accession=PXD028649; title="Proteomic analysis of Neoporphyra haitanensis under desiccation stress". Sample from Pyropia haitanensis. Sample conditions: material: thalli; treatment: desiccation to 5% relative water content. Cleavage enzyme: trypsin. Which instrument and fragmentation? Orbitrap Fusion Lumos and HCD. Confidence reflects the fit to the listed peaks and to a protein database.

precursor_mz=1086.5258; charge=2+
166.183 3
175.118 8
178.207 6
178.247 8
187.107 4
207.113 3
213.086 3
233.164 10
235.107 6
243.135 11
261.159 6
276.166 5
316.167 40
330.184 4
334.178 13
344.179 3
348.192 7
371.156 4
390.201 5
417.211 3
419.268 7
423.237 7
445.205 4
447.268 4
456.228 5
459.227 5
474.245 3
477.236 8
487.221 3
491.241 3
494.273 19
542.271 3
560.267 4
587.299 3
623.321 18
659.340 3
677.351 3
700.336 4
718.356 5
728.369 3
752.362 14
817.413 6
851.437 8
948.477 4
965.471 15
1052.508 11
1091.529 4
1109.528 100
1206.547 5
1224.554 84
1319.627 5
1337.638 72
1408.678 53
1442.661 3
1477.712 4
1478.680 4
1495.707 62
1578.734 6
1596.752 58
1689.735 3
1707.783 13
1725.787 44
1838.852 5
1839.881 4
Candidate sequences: {"VSFIETSALDGSNVEEAFTR": 0.99}
Mods: none
Chemical formula: C94H146N24O35
Error: -0.6 ppm
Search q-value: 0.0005
Neutral mass: 2171.037 Da
Peak identities:
175.118	y1
187.107	b2
207.113	internal-SF-28
233.164	internal-FI-28
235.107	internal-SF
243.135	internal-IE
261.159	internal-FI
276.166	y2
316.167	b3-18
330.184	internal-SFI-18
334.178	b3
348.192	internal-SFI
390.201	internal-FIE
419.268	a4
423.237	y3
447.268	b4
477.236	internal-SFIE
494.273	y4
623.321	y5
659.340	b6-18
677.351	b6
752.362	y6
817.413	b8-18
851.437	y7
965.471	y8
1052.508	y9
1091.529	y10-18
1109.528	y10
1206.547	y11-18
1224.554	y11
1319.627	y12-18
1337.638	y12
1408.678	y13
1477.712	y14-18
1478.680	y14-17
1495.707	y14
1578.734	y15-18
1596.752	y15
1707.783	y16-18
1725.787	y16